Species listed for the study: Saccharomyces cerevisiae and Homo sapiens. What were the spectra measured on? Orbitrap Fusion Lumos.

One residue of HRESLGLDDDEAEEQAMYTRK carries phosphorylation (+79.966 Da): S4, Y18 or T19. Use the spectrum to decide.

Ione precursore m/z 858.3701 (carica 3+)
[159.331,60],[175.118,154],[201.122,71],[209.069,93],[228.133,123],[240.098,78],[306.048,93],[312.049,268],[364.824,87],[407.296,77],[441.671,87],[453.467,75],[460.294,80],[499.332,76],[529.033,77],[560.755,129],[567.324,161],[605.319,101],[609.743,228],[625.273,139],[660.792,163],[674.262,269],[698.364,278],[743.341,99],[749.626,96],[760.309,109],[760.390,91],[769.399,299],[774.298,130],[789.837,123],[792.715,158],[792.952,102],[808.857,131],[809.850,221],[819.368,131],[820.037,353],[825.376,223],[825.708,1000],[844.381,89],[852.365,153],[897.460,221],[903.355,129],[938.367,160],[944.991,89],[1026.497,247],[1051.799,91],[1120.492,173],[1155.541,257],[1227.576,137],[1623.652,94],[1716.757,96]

Result: site S4, HRES(ph)LGLDDDEAEEQAMYTRK. What is seen for b11 2+ at 674.262, y5 at 698.364 and y6 at 769.399 fits S4 and does not fit Y18. b11 2+ at 674.262, y5 at 698.364 and y6 at 769.399 can be explained by S4 but not by T19.

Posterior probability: 99%
Identified fragments: 825.708 precursor-H3PO4 3+, 769.399 y6, 698.364 y5, 674.262 b11 2+, 1155.541 y9, 1026.497 y8, 609.743 b10 2+, 897.460 y7, 1120.492 b10-H3PO4, 660.792 b12-H3PO4 2+, 567.324 y4, 938.367 b16 2+, 852.365 precursor-H2O 3+, 625.273 b11-H3PO4 2+, 774.298 b13 2+, 560.755 b10-H3PO4 2+, 789.837 b14-H3PO4 2+, 760.309 b6, 605.319 b5-H3PO4